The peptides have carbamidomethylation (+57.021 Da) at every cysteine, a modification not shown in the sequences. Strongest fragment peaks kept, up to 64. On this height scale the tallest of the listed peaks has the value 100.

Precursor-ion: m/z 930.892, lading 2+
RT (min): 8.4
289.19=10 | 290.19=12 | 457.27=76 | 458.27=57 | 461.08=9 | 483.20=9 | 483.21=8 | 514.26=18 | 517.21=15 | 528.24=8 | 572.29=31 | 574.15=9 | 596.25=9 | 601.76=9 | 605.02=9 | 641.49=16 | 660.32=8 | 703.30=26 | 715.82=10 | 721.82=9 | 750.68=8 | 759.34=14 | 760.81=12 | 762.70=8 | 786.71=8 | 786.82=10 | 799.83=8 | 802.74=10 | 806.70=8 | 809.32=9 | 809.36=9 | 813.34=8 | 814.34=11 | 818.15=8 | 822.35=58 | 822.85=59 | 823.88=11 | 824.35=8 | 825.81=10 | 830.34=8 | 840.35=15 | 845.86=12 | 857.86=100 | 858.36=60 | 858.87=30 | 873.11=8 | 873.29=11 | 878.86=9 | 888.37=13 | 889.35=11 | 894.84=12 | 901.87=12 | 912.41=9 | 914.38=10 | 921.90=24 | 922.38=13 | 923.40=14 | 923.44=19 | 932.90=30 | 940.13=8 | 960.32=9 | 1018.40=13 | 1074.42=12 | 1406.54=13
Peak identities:
289.19 y3
457.27 y5
517.21 b6
572.29 y6
601.76 b13²⁺
759.34 b8
786.82 b17²⁺
813.34 b18-H2O²⁺
822.35 b18²⁺
857.86 b19²⁺
888.37 b9
921.90 prec-H2O²⁺
1074.42 b11
Proposed peptide: GGGSEENKEEGGASDPAAAQ [99%]
Modified residues: none
Formula: C72H113N23O35
Calculated mass: 1859.7769 Da
From protein: Complexin-4 (CPLX4, Q7Z7G2)
Residues: 19-38
Organism: Homo sapiens
Residues whose order the peaks leave open: G1-E6, N7-K8, E10-G11, G12-A13, P16-A17

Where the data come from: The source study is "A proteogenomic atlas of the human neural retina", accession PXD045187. organism=Homo sapiens. Experimental condition: material: neural retina; clinical group: healthy (no visual impairment). Digested with chymotrypsin. Instrument for these spectra: timsTOF Pro 2. Fragments were measured at unit resolution, so match them within 0.5 m/z.